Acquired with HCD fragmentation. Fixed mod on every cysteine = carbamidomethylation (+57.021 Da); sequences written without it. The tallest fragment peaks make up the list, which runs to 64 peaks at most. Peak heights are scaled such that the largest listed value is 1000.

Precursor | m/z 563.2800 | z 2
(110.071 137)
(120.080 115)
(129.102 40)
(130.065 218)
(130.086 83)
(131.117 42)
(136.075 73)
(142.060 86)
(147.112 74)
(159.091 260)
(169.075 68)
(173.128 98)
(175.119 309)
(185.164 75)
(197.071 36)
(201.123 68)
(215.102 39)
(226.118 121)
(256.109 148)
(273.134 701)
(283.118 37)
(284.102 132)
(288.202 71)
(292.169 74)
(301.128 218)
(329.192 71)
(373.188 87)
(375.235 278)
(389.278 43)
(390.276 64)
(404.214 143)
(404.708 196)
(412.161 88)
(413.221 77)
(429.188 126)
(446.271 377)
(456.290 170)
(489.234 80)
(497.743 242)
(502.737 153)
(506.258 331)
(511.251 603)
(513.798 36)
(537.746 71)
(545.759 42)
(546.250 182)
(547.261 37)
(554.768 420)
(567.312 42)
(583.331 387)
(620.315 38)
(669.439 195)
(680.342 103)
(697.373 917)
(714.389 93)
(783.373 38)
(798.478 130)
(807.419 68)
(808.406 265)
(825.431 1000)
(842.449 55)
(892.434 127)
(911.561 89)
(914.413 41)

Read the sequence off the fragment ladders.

In neutral form, the 2+ precursor at m/z 563.2800 has a mass of 1124.545 Da.

y-ion series, C-terminus onward, starting at 19.018 (water plus a proton):
y1 175.119: +156.101 = R
y2 288.202: +113.083 = L/I
y3 375.235: +87.033 = S
y4 446.271: +71.036 = A
y5 583.331: +137.060 = H
y6 697.373: +114.042 = N
y7 825.431: +128.058 = Q
From: last y ion; to: whole peptide (MH+); difference: 300.12 = a gap that fits H + Y, or N + W (order open)

The b-ion series, read from the N-terminus, with a start of 1.007 (one proton):
b2 301.128: +300.121 = a gap that fits H + Y, or N + W (order open)
b3 429.188: +128.060 = Q

What the steps support is <300.121>QNHASLR; they leave the rest open. Each L may be isoleucine.

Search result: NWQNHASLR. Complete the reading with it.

Gap 300.121 -> NW (300.122)
Peptide mass: 1124.548 Da (calculated).

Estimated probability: 0.99
Peak identities:
- y1+, 175.119
- y2+, 288.202
- y3+, 375.235
- y4+, 446.271
- y5+, 583.331
- y5++, 292.169
- y6+, 697.373
- y7+, 825.431
- y7++, 413.221
- y8++, 506.258
- b2+, 301.128
- b3+, 429.188
- y6-NH3+, 680.342
- y7-H2O+, 807.419
- y7-NH3+, 808.406
- y7-H2O++, 404.214
- y7-NH3++, 404.708
- y8-NH3++, 497.743
- b2-H2O+, 283.118
- b2-NH3+, 284.102
- b3-NH3+, 412.161
- a2+, 273.134
- parent-NH3++, 554.768
- int(SL-CO), 173.128
- int(SL), 201.123
- imm H, 110.071
- imm W, 159.091